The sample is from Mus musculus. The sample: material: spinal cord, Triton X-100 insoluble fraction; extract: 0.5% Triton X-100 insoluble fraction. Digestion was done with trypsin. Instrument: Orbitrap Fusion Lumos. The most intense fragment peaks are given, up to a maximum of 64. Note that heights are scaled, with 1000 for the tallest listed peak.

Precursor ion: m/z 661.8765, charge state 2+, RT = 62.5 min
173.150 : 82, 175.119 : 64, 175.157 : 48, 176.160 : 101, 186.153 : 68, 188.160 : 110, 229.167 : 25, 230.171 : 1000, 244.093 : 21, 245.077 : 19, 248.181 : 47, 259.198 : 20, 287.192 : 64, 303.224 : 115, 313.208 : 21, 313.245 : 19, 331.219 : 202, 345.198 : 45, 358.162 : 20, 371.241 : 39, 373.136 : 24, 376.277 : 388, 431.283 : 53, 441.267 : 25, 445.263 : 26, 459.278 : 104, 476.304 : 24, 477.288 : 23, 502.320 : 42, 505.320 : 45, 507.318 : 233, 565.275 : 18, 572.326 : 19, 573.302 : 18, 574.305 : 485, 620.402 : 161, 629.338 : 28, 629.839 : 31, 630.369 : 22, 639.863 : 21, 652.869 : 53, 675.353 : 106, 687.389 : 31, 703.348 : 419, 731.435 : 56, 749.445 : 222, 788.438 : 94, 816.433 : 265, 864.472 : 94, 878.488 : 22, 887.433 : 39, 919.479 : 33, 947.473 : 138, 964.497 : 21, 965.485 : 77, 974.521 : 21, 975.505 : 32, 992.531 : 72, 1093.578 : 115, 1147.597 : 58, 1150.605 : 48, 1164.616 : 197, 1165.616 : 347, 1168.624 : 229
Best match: (+229.16)-TQDELMK(+229.16) - confident
PTMs: a TMT 6/10/11-plex tag on the N-terminus and a TMT 6/10/11-plex tag on K7 | Precursor error: +5.1 ppm | Bonds covered: 6 of 6 | Species: Mus musculus | Neutral mass: 1321.738 Da | Residues whose order the peaks leave open: none
Ions assigned: 230.171 (tag ion) | 244.093 (internal QD) | 245.077 (internal DE) | 303.224 (a1) | 331.219 (b1) | 358.162 (internal DEL) | 373.136 (internal QDE) | 376.277 (y1) | 431.283 (a2) | 441.267 (b2-H2O) | 459.278 (b2) | 507.318 (y2) | 574.305 (b3) | 620.402 (y3) | 652.869 (precursor-H2O++) | 675.353 (a4) | 703.348 (b4) | 731.435 (y4-H2O) | 749.445 (y4) | 788.438 (a5) | 816.433 (b5) | 864.472 (y5) | 919.479 (a6) | 947.473 (b6) | 974.521 (y6-H2O) | 975.505 (y6-NH3) | 992.531 (y6)